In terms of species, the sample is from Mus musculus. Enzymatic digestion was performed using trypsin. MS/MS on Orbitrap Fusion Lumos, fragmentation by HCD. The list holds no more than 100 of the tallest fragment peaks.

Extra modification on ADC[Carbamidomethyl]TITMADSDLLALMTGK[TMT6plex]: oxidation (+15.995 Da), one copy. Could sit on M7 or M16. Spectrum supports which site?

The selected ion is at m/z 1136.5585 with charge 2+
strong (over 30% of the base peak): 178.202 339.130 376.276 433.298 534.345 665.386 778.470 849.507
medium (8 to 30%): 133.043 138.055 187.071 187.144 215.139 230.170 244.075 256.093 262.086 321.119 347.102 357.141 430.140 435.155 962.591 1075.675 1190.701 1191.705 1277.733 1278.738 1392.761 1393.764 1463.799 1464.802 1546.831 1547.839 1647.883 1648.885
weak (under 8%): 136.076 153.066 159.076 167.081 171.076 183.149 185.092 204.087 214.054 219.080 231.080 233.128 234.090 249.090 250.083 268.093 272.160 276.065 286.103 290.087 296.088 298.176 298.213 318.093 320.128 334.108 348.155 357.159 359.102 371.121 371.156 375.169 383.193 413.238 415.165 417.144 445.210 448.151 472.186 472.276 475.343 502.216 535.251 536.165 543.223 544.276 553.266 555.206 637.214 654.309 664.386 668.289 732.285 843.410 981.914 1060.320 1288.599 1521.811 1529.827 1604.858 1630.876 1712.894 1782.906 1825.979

Assigned site M7: ADC[Carbamidomethyl]TITM[Oxidation]ADSDLLALMTGK[TMT6plex]. y4 at 665.386, y5 at 778.470 and y6 at 849.507 will fit M7 but will not fit M16.

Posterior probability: 99%
Annotated peaks: 133.043 = immonium C(cam), 159.076 = a2, 187.071 = b2, 187.144 = internal-TI-CO, 215.139 = internal-TI, 219.080 = internal-M[Oxidation]A, 230.170 = whole tag, 231.080 = internal-TM[Oxidation]-H2O, 234.090 = internal-C[Carbamidomethyl]T-CO, 244.075 = internal-C[Carbamidomethyl]T-H2O, 249.090 = internal-TM[Oxidation], 262.086 = internal-C[Carbamidomethyl]T, 276.065 = internal-DC[Carbamidomethyl], 298.213 = internal-LLA, 318.093 = internal-DSD, 320.128 = internal-TM[Oxidation]A, 334.108 = internal-M[Oxidation]AD, 347.102 = b3, 357.159 = internal-C[Carbamidomethyl]TI-H2O, 375.169 = internal-C[Carbamidomethyl]TI, 376.276 = y1, 413.238 = internal-DLLA, 430.140 = b4-H2O, 433.298 = y2, 435.155 = internal-TM[Oxidation]AD, 448.151 = b4, 534.345 = y3, 543.223 = b5-H2O, 665.386 = y4, 778.470 = y5, 849.507 = y6, 962.591 = y7, 1075.675 = y8, 1190.701 = y9, 1191.705 = y9 13C, 1277.733 = y10, 1278.738 = y10 13C, 1392.761 = y11, 1393.764 = y11 13C, 1463.799 = y12, 1464.802 = y12 13C, 1546.831 = y13-CH4SO, 1547.839 = y13-CH4SO 13C, 1647.883 = y14-CH4SO, 1648.885 = y14-CH4SO 13C